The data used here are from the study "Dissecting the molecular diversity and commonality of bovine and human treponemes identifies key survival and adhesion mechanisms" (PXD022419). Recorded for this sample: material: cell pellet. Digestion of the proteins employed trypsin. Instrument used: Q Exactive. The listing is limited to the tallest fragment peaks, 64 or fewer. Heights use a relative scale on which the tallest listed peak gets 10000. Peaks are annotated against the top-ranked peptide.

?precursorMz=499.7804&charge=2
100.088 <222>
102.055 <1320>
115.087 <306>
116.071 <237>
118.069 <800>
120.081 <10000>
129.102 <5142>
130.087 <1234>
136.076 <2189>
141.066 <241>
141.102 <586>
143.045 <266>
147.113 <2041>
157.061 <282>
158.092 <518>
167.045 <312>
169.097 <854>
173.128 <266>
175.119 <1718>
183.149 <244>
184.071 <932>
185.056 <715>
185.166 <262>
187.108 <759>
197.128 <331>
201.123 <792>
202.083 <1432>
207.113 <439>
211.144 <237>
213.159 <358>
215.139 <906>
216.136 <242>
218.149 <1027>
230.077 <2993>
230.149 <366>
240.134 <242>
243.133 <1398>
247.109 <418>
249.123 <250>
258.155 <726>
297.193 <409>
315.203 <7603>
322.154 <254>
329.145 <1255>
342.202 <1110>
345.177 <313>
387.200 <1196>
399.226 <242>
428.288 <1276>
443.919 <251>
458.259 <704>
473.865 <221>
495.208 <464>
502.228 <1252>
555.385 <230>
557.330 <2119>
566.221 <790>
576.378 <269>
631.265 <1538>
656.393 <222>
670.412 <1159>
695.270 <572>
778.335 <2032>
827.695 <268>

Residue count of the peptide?
9 amino acid residues.

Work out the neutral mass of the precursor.
It is 997.546 Da, since (m/z − 1.00728) × 2 gives that value.

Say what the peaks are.
147.11: y_1; 218.15: y_2; 315.20: y_3; 428.29: y_4; 557.33: y_5; 670.41: y_6; 230.08: b_2; 329.15: b_3; 129.10: y_1-18; 130.09: y_1-17; 201.12: y_2-17; 297.19: y_3-18; 202.08: a_2; 342.20: VIE internal; 102.06: imm. E

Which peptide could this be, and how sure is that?
NDVIEIPAK (99%)
Likely also present: SKELVVFEDEM[+15.9949]R/3 at m/z 499.91, with 175.12: y_1; 216.14: b_2; 322.15: y_2; 345.18: b_3; 458.26: b_4; 566.22: y_4; 656.39: b_6; 695.27: y_5